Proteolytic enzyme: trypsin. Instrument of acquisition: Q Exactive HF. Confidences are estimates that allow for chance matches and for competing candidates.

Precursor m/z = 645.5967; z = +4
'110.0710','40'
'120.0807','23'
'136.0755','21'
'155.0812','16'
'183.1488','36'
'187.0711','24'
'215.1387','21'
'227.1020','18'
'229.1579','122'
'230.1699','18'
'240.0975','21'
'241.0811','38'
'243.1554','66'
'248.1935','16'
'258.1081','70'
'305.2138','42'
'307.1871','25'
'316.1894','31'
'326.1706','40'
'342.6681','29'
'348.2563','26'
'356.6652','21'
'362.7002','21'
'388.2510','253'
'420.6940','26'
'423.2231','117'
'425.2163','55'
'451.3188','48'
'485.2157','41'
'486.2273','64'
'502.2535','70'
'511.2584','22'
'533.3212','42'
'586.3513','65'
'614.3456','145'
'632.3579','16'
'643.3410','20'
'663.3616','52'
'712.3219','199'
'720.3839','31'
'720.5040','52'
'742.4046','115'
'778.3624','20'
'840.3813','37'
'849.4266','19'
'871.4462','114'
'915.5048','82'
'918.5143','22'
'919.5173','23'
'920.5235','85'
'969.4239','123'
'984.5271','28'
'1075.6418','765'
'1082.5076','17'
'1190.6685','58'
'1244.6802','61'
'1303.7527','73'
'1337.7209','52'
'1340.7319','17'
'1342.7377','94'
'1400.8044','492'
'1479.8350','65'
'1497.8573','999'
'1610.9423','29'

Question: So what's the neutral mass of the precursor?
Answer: 2578.358 Da = 4 × (m/z − 1.00728).

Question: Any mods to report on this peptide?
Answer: Yes, specifically a TMTpro tag on the N-terminus, phosphorylation on T1 and a TMTpro tag on K16.

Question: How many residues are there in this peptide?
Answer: Its length is 16 residues.

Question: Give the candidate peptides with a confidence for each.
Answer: [TMTpro]-T[Phospho]PEQELPPLDPEEIRK[TMTpro] (99%)

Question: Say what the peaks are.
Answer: y1 451.3188, y3 720.5040, y6 1075.6418, y7 1190.6685, y8 1303.7527, y9 1400.8044, y10 1497.8573, y11 1610.9423, b1 486.2273, b3 712.3219, b4 840.3813, b5 969.4239, b6 1082.5076, y10-H2O 1479.8350, b3-H3PO4 614.3456, b4-H3PO4 742.4046, b5-H3PO4 871.4462, b6-H3PO4 984.5271, internal-PE 227.1020, internal-EQ-H2O 240.0975, internal-EQ 258.1081, internal-PLD 326.1706, internal-PPLD 423.2231, intact tag 305.2138

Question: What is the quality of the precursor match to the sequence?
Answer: Theoretical m/z 645.5958; mass error +1.4 ppm.